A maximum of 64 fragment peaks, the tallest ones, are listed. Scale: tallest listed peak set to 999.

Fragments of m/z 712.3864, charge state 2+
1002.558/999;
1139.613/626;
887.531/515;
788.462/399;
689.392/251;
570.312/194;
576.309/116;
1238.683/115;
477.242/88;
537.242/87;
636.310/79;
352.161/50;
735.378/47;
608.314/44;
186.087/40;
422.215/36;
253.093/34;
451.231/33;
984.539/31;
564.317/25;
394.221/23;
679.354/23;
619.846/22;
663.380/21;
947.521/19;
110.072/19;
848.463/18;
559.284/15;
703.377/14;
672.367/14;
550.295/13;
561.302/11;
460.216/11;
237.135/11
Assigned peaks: 110.072 [Imm-H] | 186.087 [b_2] | 237.135 [int. VH] | 253.093 [int. HD] | 352.161 [int. VHD] | 394.221 [a_4] | 422.215 [b_4] | 451.231 [int. VHDV] | 460.216 [y_5-NH3] | 477.242 [y_5] | 537.242 [b_5] | 559.284 [y_6-NH3] | 561.302 [y_11-H2O++] | 570.312 [y_11++] | 576.309 [y_6] | 608.314 [a_6] | 619.846 [y_12++] | 636.310 [b_6] | 672.367 [y_7-NH3] | 689.392 [y_7] | 703.377 [p-H2O++] | 735.378 [b_7] | 788.462 [y_8] | 848.463 [b_8] | 887.531 [y_9] | 984.539 [y_10-H2O] | 1002.558 [y_10] | 1139.613 [y_11] | 1238.683 [y_12]
Proposed sequence: GQVHDVVLVGGSTR
How sure: near certain, 99%
Could also be: none close
Chemical formula: C60H102N20O20
Precursor error: +0.2 ppm
Explained intensity: 97%
Backbone bonds with an ion: 8 of 13
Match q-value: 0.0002
Observed mass: 1422.758 Da
Order not shown by the fragments: G1-Q2, G10-R14

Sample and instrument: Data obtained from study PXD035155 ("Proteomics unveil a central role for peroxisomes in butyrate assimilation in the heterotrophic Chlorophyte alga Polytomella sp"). The sample was taken from Polytomella sp. SAG 198.80. Conditions of this sample: strain: SAG 198.80; material: cells; medium: HBP medium with butyrate (1 gC/L); time: exponential growth phase. The digest was prepared with trypsin. The peptides were measured on Q Exactive HF.